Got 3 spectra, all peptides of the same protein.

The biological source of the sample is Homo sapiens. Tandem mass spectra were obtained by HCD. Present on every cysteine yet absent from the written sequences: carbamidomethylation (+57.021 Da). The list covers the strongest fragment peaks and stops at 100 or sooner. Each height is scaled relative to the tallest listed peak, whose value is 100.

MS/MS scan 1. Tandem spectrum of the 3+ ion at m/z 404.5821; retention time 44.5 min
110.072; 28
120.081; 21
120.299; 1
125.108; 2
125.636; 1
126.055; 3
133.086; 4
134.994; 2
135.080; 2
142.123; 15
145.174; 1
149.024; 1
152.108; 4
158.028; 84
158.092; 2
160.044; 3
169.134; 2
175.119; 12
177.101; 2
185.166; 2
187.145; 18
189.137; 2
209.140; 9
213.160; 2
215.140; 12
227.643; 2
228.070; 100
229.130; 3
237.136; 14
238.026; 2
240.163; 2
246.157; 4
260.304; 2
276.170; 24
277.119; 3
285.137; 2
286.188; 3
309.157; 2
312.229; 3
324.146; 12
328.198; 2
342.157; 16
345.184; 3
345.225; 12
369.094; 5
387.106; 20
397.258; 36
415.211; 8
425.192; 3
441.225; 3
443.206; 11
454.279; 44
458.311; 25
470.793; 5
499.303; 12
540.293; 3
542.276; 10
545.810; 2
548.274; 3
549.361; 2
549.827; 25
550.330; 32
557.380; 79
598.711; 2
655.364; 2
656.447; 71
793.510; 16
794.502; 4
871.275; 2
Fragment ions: 175.119 [y1]; 246.157 [y2]; 345.225 [y3]; 458.311 [y4]; 557.380 [y5]; 656.447 [y6]; 793.510 [y7]; 397.258 [y7^2]; 470.793 [y8^2]; 499.303 [y9^2]; 549.827 [y10^2]; 215.140 [b2]; 655.364 [b6]; 158.092 [y1-NH3]; 229.130 [y2-NH3]; 328.198 [y3-NH3]; 187.145 [a2]; 185.166 [int VL-CO]; 209.140 [int HV-CO]; 213.160 [int VL]; 237.136 [int HV]; 285.137 [int FH]; 312.229 [int VVL]; 342.157 [int GFH]; 441.225 [int GFHV]; 443.206 [int TGFH]; 110.072 [Imm-H]; 120.081 [Imm-F]; 550.330 [y10^2 iso1]
Candidate: LTGFHVVLVAR (0.99)

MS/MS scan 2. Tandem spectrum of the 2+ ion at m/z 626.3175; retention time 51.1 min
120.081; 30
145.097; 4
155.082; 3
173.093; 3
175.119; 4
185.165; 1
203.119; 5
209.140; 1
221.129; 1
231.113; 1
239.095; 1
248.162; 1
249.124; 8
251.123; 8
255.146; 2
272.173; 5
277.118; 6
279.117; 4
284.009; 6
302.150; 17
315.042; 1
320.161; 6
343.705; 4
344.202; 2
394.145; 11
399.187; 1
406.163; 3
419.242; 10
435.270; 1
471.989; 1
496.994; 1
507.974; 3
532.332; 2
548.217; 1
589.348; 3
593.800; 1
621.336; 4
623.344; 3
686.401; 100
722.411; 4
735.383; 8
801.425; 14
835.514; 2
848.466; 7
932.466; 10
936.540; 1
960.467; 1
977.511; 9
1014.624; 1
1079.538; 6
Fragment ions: 175.119 [y1]; 272.173 [y2]; 419.242 [y3]; 589.348 [y5]; 686.401 [y6]; 343.705 [y6^2]; 801.425 [y7]; 932.466 [y8]; 1079.538 [y9]; 173.093 [b2]; 320.161 [b3]; 255.146 [y2-NH3]; 155.082 [b2-H2O]; 302.150 [b3-H2O]; 548.217 [b5-H2O]; 145.097 [a2]; 221.129 [int TF-CO]; 231.113 [int TF-H2O]; 249.124 [int TF]; 251.123 [int FM-CO]; 279.117 [int FM]; 394.145 [int FMD]; 120.081 [Imm-F]
Candidate: ATFMDPGIFPR (0.99)

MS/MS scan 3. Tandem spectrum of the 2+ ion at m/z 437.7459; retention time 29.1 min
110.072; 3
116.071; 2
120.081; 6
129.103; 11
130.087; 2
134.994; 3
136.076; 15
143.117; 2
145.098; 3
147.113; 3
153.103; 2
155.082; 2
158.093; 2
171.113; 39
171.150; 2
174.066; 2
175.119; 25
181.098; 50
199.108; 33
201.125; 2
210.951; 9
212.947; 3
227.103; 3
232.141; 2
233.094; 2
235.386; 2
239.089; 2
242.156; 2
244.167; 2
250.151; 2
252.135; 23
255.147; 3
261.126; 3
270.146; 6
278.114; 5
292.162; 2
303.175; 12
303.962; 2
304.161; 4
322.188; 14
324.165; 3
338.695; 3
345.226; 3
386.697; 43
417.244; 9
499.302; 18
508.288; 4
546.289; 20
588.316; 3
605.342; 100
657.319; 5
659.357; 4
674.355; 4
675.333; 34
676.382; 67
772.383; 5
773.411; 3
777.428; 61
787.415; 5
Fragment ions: 175.119 [y1]; 232.141 [y2]; 345.226 [y3]; 508.288 [y4]; 605.342 [y5]; 303.175 [y5^2]; 676.382 [y6]; 338.695 [y6^2]; 777.428 [y7]; 199.108 [b2]; 270.146 [b3]; 158.093 [y1-NH3]; 588.316 [y5-NH3]; 659.357 [y6-NH3]; 181.098 [b2-H2O]; 252.135 [b3-H2O]; 171.113 [a2]; 261.126 [int PY]; 136.076 [Imm-Y]
Candidate: PTAPYLGR (0.99)

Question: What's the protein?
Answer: Palmitoyltransferase ZDHHC5 (ZDHHC5, Q9C0B5).

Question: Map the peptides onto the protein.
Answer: ATFMDPGIFPR (65-75), LTGFHVVLVAR (203-213), PTAPYLGR (626-633).

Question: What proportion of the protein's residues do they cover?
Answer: Coverage 4% (30/715 residues).